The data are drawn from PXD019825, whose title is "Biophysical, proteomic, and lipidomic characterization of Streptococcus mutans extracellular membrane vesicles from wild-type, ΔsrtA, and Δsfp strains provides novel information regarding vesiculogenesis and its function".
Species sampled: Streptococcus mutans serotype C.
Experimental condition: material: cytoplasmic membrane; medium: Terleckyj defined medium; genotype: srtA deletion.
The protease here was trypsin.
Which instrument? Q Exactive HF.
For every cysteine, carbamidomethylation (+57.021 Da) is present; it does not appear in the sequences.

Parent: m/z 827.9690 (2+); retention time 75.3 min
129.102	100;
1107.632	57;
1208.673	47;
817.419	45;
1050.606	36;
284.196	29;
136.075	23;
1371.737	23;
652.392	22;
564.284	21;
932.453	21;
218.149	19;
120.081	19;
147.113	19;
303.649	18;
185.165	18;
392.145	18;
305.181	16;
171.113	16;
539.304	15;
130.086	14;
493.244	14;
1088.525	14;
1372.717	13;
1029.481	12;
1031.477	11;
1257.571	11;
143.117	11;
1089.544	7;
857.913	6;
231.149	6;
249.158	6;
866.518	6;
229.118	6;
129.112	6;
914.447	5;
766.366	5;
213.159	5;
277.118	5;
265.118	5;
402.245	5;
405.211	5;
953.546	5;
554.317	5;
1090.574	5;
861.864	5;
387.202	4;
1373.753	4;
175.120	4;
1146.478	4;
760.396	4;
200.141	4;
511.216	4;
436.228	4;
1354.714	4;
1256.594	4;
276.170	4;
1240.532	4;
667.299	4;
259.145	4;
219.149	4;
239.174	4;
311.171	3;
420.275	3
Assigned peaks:
mz,ion
129.112,imm R
136.075,imm Y
143.117,a2
171.113,b2
175.120,y1
284.196,b3
402.245,y3
539.304,y4
554.317,y10++
652.392,y5
866.518,y7
953.546,y8
1050.606,y9
1107.632,y10
1208.673,y11
1354.714,y12-NH3
1371.737,y12
Peptide call: GLIYTGPSTILHNLR
Chance of being right: 99%
PTMs: none; Theoretical neutral mass: 1653.9202 Da; Error: +1.9 ppm; Backbone bonds with an ion: 11 of 14; Protein match: Cell division protein FtsA (ftsA, A0AAX1JZP4); Taxon: Streptococcus mutans